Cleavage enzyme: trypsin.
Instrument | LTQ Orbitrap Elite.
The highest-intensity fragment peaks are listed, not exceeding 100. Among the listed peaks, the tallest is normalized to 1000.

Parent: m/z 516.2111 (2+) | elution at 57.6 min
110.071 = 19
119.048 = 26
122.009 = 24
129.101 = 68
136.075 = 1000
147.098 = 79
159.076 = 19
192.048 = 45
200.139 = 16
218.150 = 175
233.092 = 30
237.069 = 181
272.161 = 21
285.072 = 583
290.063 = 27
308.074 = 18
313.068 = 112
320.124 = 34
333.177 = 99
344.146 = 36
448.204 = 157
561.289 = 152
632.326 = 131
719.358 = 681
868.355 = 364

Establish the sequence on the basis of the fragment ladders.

The precursor, m/z 516.2111 with charge state 2+, has neutral mass 1030.408 Da.

y ions: C-terminus first, starting mass water plus a proton (19.018):
y2 218.150: +199.132 = a gap, perhaps A + K
y3 333.177: +115.027 = D
y4 448.204: +115.027 = D
y5 561.289: +113.085 = L/I
y6 632.326: +71.037 = A
y7 719.358: +87.032 = S
y8 868.355: +148.997 = C(+45.99)
Intact peptide (MH+) less the final y ion: 163.06 = Y

Combined: YC(mmts)SALDD[gap 199.132]. These steps give only the mass of each gap. Read L as L or I.

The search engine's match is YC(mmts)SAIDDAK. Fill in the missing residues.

AK accounts for the 199.132 gap (calc. 199.132).
Whole peptide: calculated 1030.410 Da, measured 1030.408.

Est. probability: 99%
Marked peaks: 129.10 [y1-H2O] | 136.08 [Imm-Y] | 159.08 [int(SA)] | 200.14 [y2-H2O] | 218.15 [y2] | 272.16 [int(SAI)] | 285.07 [a2] | 290.06 [int(C(mmts)SA-H2O)] | 308.07 [int(C(mmts)SA)] | 313.07 [b2] | 333.18 [y3] | 344.15 [int(IDD)] | 448.20 [y4] | 561.29 [y5] | 632.33 [y6] | 719.36 [y7] | 868.36 [y8]